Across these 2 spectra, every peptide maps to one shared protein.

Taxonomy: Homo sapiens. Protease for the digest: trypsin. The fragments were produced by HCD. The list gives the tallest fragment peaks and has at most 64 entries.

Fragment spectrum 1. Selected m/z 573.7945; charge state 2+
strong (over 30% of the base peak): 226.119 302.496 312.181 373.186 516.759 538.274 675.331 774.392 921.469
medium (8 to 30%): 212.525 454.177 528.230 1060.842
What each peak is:
  312.181 y2
  538.274 y4
  675.331 y5
  774.392 y6
  921.469 y7
  226.119 b2
  373.186 b3
  516.759 y8-NH3++
Ranked matches:
* PQFVHPEHR (prob. 0.99)

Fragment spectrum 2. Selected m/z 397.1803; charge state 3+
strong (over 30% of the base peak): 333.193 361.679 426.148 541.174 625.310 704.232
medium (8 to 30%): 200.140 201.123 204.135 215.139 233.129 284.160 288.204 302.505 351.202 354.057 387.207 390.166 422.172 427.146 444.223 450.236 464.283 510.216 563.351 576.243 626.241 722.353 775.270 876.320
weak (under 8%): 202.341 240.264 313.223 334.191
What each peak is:
  204.135 y2
  426.148 y3
  541.174 y4
  704.232 y5
  775.270 y6
  876.320 y7
  215.139 b2
Ranked matches:
* LTVTAYDC(cys)GK (prob. 0.90)

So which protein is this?
Calsyntenin-1 (CLSTN1, O94985).

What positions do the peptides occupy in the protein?
LTVTAYDCGK (235-244), PQFVHPEHR (829-837).

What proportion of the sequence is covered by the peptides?
19 of its 981 residues (2%).